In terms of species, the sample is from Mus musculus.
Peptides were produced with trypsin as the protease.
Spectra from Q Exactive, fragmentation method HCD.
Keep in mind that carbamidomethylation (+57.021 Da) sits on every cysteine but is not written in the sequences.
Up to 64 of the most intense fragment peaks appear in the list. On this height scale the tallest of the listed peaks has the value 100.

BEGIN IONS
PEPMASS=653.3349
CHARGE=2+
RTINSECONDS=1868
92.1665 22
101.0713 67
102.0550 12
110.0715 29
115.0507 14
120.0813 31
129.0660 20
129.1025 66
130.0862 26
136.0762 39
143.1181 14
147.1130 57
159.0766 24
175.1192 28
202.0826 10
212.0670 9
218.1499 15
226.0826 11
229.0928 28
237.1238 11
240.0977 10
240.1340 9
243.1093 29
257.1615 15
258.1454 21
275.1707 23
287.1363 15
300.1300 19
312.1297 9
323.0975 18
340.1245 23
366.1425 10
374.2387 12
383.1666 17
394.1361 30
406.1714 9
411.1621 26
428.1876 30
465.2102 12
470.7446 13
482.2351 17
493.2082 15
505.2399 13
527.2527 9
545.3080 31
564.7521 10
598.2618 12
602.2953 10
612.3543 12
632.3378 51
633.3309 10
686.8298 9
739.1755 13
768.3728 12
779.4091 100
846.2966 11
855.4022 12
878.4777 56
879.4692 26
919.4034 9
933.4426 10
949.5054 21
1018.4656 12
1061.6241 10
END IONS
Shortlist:
#1 GANNAVFSGNVQK (confidence 99%)
Modified residues: none | Precursor mass error: +6.1 ppm | Intensity explained: 57% | Backbone bonds with an ion: 10 of 12 | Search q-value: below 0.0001 | Taxon: Mus musculus | Precursor neutral mass: 1304.655 Da | Order not shown by the fragments: G1-A2, G9-N10
Peaks accounted for:
  779.4091 y7
  101.0713 a2
  129.1025 y1-H2O
  147.1130 y1
  878.4777 y8
  632.3378 y6
  545.3080 y5
  120.0813 imm(F)
  428.1876 b5
  243.1093 b3
  229.0928 int. NN
  411.1621 b5-NH3
  130.0862 y1-NH3
  340.1245 b4-NH3
  275.1707 y2
  949.5054 y9
  258.1454 y2-NH3
  129.0660 b2
  300.1300 int. ANN
  257.1615 y2-H2O
  374.2387 y3
  226.0826 b3-NH3
  406.1714 int. FSGN
  527.2527 b6